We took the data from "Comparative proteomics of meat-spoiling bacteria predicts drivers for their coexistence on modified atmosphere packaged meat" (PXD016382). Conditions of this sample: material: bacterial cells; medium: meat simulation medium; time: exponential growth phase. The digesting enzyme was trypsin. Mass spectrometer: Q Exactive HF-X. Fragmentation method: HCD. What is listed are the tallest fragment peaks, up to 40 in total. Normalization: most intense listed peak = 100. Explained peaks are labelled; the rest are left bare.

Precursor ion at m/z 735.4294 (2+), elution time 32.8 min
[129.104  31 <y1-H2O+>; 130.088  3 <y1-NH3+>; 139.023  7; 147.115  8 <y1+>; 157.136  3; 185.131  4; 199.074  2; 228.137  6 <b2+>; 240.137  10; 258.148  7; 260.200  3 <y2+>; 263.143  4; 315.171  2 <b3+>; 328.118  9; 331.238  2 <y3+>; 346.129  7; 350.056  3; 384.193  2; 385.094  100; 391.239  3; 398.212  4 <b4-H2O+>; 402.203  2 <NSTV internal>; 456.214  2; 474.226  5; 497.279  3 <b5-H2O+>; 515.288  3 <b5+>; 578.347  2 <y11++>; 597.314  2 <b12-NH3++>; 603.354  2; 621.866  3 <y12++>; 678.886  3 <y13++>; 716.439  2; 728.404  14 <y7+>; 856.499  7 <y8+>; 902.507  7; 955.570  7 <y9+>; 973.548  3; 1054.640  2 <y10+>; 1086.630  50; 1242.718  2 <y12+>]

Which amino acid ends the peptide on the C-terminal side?
K, that is, lysine.

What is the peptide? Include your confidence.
{"INSTVVKPANDAIK": "99%"}

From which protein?
Large ribosomal subunit protein uL30 (rpmD, A0AAW9JSG0, Carnobacterium maltaromaticum), residues 31 to 44.

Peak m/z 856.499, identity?
That's y8+ at m/z 856.499, in other words the last 8 residues (KPANDAIK), charge 1+.